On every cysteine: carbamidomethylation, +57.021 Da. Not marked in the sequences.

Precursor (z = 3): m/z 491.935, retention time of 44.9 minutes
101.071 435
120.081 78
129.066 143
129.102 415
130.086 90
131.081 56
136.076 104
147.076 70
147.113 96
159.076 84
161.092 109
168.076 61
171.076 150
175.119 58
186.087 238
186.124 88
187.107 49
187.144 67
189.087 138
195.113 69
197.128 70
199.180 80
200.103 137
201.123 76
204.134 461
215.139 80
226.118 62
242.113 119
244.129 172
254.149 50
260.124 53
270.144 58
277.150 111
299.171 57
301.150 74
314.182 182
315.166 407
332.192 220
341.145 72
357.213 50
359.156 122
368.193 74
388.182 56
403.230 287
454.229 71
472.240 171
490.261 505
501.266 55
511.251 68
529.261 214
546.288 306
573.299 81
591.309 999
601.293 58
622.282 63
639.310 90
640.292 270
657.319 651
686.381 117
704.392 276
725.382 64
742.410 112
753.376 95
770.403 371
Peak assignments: {"147.113": "y1", "204.134": "y2", "332.192": "y3", "403.230": "y4", "490.261": "y5", "591.309": "y6", "704.392": "y7", "244.129": "b2", "359.156": "b3", "472.240": "b4", "529.261": "b5", "657.319": "b6", "770.403": "b7", "129.102": "y1-H2O", "130.086": "y1-NH3", "186.124": "y2-H2O", "187.107": "y2-NH3", "314.182": "y3-H2O", "315.166": "y3-NH3", "573.299": "y6-H2O", "686.381": "y7-H2O", "226.118": "b2-H2O", "341.145": "b3-H2O", "171.076": "b3-H2O²⁺", "454.229": "b4-H2O", "511.251": "b5-H2O", "639.310": "b6-H2O", "640.292": "b6-NH3", "753.376": "b7-NH3", "501.266": "a5", "742.410": "a7", "131.081": "SA-CO internal", "159.076": "SA internal", "161.092": "TS-CO internal", "186.087": "GQ internal", "187.144": "LT-CO internal", "189.087": "TS internal", "197.128": "LT-H2O internal", "200.103": "AQ internal", "215.139": "LT internal", "242.113": "TSA-H2O internal", "260.124": "TSA internal", "299.171": "LGQ internal", "388.182": "TSAQ internal", "101.071": "imm. Q"}
Candidate sequences:
1. KDDLGQLLTSAQGK - 99%
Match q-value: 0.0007 | Precursor neutral mass: 1472.783 Da | Residues the ladder does not order: K1-D2

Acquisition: The sample analysed here came from Synechococcus elongatus PCC 7942 = FACHB-805. Conditions of this sample: strain: PCC 7942; material: isolated thylakoid membranes; genotype: wild type; medium: BG11; treatment: growth light (40 µmol photons m-2 s-1); time: 14 days. The digest was prepared with trypsin. Instrument for these spectra: Q Exactive.